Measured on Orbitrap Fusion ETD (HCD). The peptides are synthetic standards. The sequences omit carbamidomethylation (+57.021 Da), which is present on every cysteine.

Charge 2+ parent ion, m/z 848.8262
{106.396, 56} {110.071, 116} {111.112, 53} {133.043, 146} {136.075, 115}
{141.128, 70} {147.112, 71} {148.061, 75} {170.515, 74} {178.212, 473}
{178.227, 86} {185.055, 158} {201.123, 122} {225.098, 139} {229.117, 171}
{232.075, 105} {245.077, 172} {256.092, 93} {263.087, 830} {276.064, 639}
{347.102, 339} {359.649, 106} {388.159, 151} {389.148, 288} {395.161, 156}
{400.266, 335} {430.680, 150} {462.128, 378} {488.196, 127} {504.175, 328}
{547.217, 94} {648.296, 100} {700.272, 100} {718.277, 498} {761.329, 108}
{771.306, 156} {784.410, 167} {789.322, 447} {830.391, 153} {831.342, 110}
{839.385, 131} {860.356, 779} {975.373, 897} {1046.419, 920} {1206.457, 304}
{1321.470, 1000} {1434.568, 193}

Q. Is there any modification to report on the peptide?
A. No reportable modification.

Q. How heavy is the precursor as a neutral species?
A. Subtract 1.00728 from the m/z and multiply the result by 2: 1695.638 Da.

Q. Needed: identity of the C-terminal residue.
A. The residue is glutamate (E).

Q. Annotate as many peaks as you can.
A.
1321.470	b12
1046.419	b10
975.373	b9
263.087	y2
860.356	b8
276.064	int(CD)
718.277	b6
789.322	b7
462.128	int(DACD)
347.102	int(DAC)
504.175	int(CDID)
1206.457	b11
389.148	int(CDI)
1434.568	b13
245.077	y2-H2O
229.117	int(DI)
771.306	b7-H2O
395.161	b7^2
388.159	b3
430.680	b8^2
133.043	C(cam) immonium
225.098	b2
488.196	b9^2
201.123	int(DI-CO)
110.071	H immonium
136.075	Y immonium
761.329	a7
232.075	int(AC)
700.272	b6-H2O
148.061	y1

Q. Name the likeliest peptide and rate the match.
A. HSYSQDAADACDIDE
Probability: 99%
Alternative assignments: none close

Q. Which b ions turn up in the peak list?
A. b2, b3, b6, b7, b8, b9, b10, b11, b12 and b13.